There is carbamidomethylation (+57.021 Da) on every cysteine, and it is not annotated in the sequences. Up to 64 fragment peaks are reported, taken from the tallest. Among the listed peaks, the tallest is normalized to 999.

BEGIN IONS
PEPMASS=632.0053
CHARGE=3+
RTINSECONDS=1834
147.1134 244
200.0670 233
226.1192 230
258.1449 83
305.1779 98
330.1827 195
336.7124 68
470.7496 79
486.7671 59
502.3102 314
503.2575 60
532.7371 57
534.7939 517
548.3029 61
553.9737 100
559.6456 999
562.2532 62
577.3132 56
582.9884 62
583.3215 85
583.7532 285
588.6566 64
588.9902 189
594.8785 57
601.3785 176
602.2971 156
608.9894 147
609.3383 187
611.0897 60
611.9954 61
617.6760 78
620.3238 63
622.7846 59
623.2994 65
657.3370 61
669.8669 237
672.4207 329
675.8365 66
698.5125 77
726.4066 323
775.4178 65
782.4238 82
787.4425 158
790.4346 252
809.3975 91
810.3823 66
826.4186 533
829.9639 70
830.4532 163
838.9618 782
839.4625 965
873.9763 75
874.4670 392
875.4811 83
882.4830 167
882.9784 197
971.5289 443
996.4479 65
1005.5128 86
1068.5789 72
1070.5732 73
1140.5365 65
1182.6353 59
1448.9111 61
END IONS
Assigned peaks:
y1 147.1134
y4 502.3102
y5 601.3785
y6 672.4207
y6²⁺ 336.7124
y7 787.4425
y8 874.4670
y9 971.5289
y10 1068.5789
y10²⁺ 534.7939
y11 1182.6353
y12²⁺ 669.8669
y13²⁺ 726.4066
y14²⁺ 790.4346
y15²⁺ 838.9618
y15³⁺ 559.6456
y16²⁺ 882.4830
y16³⁺ 588.6566
b7 826.4186
y15-H2O²⁺ 829.9639
y15-NH3²⁺ 830.4532
y16-NH3²⁺ 873.9763
b2-H2O 200.0670
b7-NH3 809.3975
PQ internal 226.1192
y15²⁺ isotope 839.4625
y16²⁺ isotope 882.9784
Top candidate: [Carbamyl]-SSPQIRNPPSDAVQRAK
Confidence in the match: firm, 99%
Theoretical neutral mass: 1892.9817 Da; Precursor error: +6.5 ppm; Bonds covered: 14 of 16; Protein: Peripheral plasma membrane protein CASK (CASK, O14936); Position in protein: 394-410; Protein's organism: Homo sapiens; Order taken from the database: Q14-A16

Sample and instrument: The sample was sourced from Homo sapiens. The sample: strain: U2OS; treatment: hydroxyurea; time: 24 h; extract: His10-SUMO-2 conjugate purification (denaturing). The sample was digested using trypsin. The method of fragmentation was HCD.